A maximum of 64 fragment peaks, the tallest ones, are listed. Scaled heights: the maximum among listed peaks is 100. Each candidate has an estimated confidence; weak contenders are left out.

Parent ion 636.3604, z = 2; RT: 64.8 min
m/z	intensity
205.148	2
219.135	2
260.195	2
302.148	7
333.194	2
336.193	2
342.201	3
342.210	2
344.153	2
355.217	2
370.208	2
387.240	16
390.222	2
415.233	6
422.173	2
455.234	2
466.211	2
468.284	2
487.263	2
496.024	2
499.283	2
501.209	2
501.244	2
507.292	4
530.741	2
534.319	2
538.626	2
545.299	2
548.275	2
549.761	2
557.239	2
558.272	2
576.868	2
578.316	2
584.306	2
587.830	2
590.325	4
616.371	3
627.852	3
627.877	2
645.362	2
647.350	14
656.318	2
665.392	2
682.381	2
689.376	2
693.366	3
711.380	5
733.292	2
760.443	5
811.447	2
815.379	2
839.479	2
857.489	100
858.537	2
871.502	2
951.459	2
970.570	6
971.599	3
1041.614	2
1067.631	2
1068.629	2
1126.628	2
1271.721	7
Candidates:
1. FGPIPLGSLGWK (0.99)
Formula: C63H94N14O14 | Matched intensity: 66% | Backbone bonds with an ion: 7 of 11 | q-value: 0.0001 | Source protein: NADH dehydrogenase [ubiquinone] 1 alpha subcomplex subunit 9, mitochondrial (NDUFA9, Q16795) | Species: Homo sapiens
Marked peaks:
mz,ion
302.148,b3
333.194,y2
387.240,a4
415.233,b4
468.284,int. PLGSL
534.319,y10^2
590.325,y5
627.852,precursor-NH3^2
647.350,y6
682.381,b7
760.443,y7
839.479,y8-H2O
857.489,y8
970.570,y9
1067.631,y10
1068.629,y10 M+1
1271.721,precursor

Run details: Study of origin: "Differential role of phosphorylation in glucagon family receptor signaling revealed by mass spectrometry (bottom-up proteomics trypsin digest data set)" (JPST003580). Sample source (organism): Homo sapiens. Recorded for this sample: strain: FreeStyle 293-F; material: cells; treatment: vehicle (DMSO); time: 10 min. The digest was prepared with trypsin.